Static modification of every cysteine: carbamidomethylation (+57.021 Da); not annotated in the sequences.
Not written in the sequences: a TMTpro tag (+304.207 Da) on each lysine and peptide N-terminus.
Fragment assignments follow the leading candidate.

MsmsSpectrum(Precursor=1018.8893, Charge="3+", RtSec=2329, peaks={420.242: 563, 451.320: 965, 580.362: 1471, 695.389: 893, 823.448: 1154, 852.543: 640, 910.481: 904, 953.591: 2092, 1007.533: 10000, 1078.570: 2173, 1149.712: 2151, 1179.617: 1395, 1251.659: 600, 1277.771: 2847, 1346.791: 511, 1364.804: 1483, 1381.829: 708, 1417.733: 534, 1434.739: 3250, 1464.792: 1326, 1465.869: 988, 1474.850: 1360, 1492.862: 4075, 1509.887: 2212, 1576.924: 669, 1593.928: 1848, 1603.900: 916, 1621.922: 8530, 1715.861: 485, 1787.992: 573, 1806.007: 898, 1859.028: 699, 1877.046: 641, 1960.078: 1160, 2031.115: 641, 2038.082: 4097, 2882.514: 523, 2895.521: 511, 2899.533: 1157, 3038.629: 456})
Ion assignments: 451.320 y1 | 580.362 y2 | 695.389 y3 | 823.448 y5 | 910.481 y6 | 1007.533 y7 | 1078.570 y8 | 1179.617 y9 | 1434.739 y12 | 420.242 b1 | 852.543 b2 | 953.591 b3 | 1149.712 b5 | 1277.771 b6 | 1364.804 b7 | 1492.862 b8 | 1346.791 b7-H2O | 1474.850 b8-H2O | 1603.900 b9-NH3 | 1787.992 b11-NH3 | 1859.028 b12-NH3 | 1960.078 b13-NH3 | 2031.115 b14-NH3
Matches:
#1 DKTPVQSQQPSATAPSGADEK - 99%
Elemental formula: C112[13C]21H219N29[15N]6O45
Theoretical neutral mass: 3053.6451 Da
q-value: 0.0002
Protein: 26S proteasome non-ATPase regulatory subunit 2 (Psmd2, Q4FZT9)
Species: Rattus norvegicus
Neutral mass: 3053.646 Da
Order not fixed by the main ion series: P4-V5, P10-A12, G17-A18

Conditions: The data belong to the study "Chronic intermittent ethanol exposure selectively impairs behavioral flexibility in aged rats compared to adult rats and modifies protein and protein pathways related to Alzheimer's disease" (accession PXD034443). Taxon: Rattus norvegicus. Sample details: material: hippocampus; time: young adult (8 weeks old at start); tmt mix: ethanol gavage and water gavage rats; fraction: 24. Protease: trypsin. Data acquired on Q Exactive HF.